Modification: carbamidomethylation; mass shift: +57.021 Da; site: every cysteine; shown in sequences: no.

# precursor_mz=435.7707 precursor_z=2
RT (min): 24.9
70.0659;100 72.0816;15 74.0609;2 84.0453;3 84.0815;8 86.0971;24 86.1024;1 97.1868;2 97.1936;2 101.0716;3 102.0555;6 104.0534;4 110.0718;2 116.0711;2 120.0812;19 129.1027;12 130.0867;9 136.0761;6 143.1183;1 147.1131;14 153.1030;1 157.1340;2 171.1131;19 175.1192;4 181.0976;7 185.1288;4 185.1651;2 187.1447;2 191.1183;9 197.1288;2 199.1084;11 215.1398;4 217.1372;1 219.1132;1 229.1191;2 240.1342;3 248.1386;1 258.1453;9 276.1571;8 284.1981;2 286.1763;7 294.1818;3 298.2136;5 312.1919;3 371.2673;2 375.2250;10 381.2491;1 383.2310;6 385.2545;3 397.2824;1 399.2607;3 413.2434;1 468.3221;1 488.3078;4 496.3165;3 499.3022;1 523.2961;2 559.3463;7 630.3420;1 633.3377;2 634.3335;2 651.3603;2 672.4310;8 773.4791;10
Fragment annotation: {"y1": 147.1131, "y2": 276.1571, "y3": 375.2250, "y4": 488.3078, "y5": 559.3463, "y6": 672.4310, "y7": 773.4791, "b2": 199.1084, "b3": 312.1919, "b4": 383.2310, "b5": 496.3165, "y1-H2O": 129.1027, "y1-NH3": 130.0867, "y2-H2O": 258.1453, "b2-H2O": 181.0976, "b3-H2O": 294.1818, "a2": 171.1131, "a3": 284.1981, "a5": 468.3221, "internal LA-CO": 157.1340, "internal LA": 185.1288, "internal TL-CO": 187.1447, "internal TL-H2O": 197.1288, "internal TL": 215.1398, "internal VE": 229.1191, "internal TLA": 286.1763, "internal LAI": 298.2136, "internal LAIV": 397.2824, "internal TLAI": 399.2607, "internal AIVE": 413.2434, "immonium P": 70.0659, "immonium V": 72.0816, "immonium T": 74.0609, "immonium E-H2O": 84.0453, "immonium K-NH3": 84.0815, "immonium L/I": 86.0971, "immonium E": 102.0555}
Proposed peptide: PTLAIVEK, probability 99%
Explained intensity: 81%
Backbone bonds with an ion: 7 of 7
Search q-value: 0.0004
From protein: Myosin light chain alkali (A0A9E7YV02)
Neutral mass: 869.527 Da
Peptide ends: one end was not made by the enzyme
Order not shown by the fragments: none

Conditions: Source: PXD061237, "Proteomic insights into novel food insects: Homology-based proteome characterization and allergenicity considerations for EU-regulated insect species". Digest: trypsin. Instrument used: Q Exactive HF.